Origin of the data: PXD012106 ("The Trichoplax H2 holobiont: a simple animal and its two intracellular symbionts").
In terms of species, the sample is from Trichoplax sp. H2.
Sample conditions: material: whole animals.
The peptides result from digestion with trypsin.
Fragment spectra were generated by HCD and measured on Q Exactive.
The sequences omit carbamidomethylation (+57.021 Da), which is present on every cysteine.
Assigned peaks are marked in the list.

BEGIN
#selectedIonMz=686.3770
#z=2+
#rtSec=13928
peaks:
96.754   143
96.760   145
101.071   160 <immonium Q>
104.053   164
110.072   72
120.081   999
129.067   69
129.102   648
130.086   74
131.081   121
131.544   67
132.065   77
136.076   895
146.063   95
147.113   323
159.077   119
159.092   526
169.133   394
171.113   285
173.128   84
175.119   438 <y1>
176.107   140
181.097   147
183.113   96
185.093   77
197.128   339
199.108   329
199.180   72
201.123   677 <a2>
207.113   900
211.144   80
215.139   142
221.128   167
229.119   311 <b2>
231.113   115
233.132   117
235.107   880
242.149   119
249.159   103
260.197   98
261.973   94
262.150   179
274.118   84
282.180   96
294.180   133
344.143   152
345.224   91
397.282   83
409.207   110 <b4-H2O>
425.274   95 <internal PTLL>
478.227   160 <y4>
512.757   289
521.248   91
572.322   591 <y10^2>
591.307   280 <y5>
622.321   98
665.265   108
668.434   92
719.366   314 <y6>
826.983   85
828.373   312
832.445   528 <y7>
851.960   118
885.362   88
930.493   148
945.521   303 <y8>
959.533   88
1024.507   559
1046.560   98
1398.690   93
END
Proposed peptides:
1) LDPTLLQLSTDR: high
Modified residues: none
Elemental formula: C59H102N16O21
Monoisotopic mass: 1370.7405 Da
Explained intensity: 24%
Bonds covered: 7 of 11
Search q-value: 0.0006
Source protein: Sodium channel and clathrin linker 1 (TRIADDRAFT_56156, B3RXC0)
Precursor neutral mass: 1370.739 Da
Residues the ladder does not order: L1-D2, P3-T4, S9-D11